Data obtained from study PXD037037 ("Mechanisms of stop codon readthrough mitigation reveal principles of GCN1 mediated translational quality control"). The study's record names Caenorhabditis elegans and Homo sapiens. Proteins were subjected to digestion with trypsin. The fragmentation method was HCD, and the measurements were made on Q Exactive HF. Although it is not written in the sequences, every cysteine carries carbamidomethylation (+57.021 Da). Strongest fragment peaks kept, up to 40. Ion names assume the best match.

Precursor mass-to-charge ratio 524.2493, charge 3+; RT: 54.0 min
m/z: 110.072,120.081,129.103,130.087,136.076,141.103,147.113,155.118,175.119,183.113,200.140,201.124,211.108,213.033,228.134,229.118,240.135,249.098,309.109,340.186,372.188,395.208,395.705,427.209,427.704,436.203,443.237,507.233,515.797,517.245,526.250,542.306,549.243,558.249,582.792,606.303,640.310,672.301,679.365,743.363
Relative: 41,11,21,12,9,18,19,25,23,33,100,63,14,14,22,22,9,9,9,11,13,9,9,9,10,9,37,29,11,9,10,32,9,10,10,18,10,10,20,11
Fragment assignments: 175.119 y1; 507.233 y4; 606.303 y5; 743.363 y6; 372.188 y6 2+; 558.249 y9 2+; 672.301 y11 2+; 228.134 b2; 443.237 y4-CH4SO; 542.306 y5-CH4SO; 679.365 y6-CH4SO; 340.186 y6-CH4SO 2+; 427.704 y7-NH3 2+; 526.250 y9-CH4SO 2+; 549.243 y9-H2O 2+; 640.310 y11-CH4SO 2+; 211.108 b2-NH3; 200.140 a2; 201.124 internal LD-CO; 229.118 internal LD; 110.072 imm(H)
Peptide: NLDIEDQHVANM[+15.9949]R, near certain, 99%
Mods: oxidation on M12
Elemental formula: C63H103N21O24S
Calculated mass: 1569.7206 Da
Precursor error: +3.5 ppm
Backbone bonds with an ion: 6 of 12
Order not fixed by the main ion series: N1-L2, D3-I4, E5-Q7, A10-M12